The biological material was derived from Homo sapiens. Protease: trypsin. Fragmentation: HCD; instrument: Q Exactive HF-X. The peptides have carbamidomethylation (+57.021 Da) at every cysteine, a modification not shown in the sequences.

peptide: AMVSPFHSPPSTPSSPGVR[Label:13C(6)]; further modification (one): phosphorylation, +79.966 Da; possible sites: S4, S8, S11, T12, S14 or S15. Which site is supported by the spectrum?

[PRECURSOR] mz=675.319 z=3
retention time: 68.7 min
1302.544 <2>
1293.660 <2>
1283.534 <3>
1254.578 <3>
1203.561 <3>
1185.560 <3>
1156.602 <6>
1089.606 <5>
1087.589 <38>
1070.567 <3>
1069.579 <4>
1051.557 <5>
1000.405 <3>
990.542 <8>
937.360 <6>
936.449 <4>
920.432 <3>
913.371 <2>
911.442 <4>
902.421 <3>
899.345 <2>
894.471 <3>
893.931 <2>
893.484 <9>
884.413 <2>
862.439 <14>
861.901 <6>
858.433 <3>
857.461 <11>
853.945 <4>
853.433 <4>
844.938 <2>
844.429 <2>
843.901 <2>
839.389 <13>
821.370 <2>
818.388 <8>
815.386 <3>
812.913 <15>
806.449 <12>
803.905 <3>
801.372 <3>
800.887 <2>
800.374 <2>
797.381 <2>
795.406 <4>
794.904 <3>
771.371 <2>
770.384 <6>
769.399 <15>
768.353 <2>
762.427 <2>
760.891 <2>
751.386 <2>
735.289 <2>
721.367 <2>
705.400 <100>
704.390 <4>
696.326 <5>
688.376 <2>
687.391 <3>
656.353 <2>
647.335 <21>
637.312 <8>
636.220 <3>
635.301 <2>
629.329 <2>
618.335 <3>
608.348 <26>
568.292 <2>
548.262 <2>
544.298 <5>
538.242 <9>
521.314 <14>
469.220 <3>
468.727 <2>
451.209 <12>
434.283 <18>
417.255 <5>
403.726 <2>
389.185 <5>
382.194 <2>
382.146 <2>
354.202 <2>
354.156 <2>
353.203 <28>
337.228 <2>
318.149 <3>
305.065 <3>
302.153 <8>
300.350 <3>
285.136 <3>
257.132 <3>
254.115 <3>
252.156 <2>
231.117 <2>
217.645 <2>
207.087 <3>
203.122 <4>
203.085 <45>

The modification is located at S8, i.e. AMVSPFHS[Phospho]PPSTPSSPGVR[Label:13C(6)]. Ion(s) y9 at 893.484, y10 at 990.542 and y11 at 1087.589: match for S8, no match for S11. Ion evidence (b4 at 389.185, y13++ at 696.326 and y15++ at 818.388) fits S8, not S4. y8 at 806.449, y9 at 893.484 and y11 at 1087.589 can be matched with the modification on S8, but not with it on T12.

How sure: almost certain, 99%
Peak labels:
b2: 203.085
int. MV-CO: 203.122
y4++: 217.645
int. MV: 231.117
y5-H2O++: 252.156
int. FH: 285.136
b3: 302.153
int. HS[Phospho]: 305.065
int. MVS: 318.149
y3: 337.228
y7++: 353.203
b4: 389.185
y8++: 403.726
y4-NH3: 417.255
y4: 434.283
b9-H3PO4++: 468.727
int. SPFH: 469.220
y5: 521.314
y11++: 544.298
y6: 608.348
y13-H3PO4++: 647.335
y7-H2O: 687.391
y7-NH3: 688.376
y13++: 696.326
y7: 705.400
y15-H3PO4++: 769.399
y8: 806.449
y16-H3PO4++: 812.913
y15++: 818.388
b8-H3PO4: 839.389
y16++: 861.901
y17-H3PO4++: 862.439
y9: 893.484
y17-H2O++: 902.421
y17++: 911.442
b9-H3PO4: 936.449
b8: 937.360
y10: 990.542
y11-H2O: 1069.579
y11-NH3: 1070.567
y11: 1087.589
y12-H3PO4: 1156.602
y12: 1254.578
y13-H3PO4: 1293.660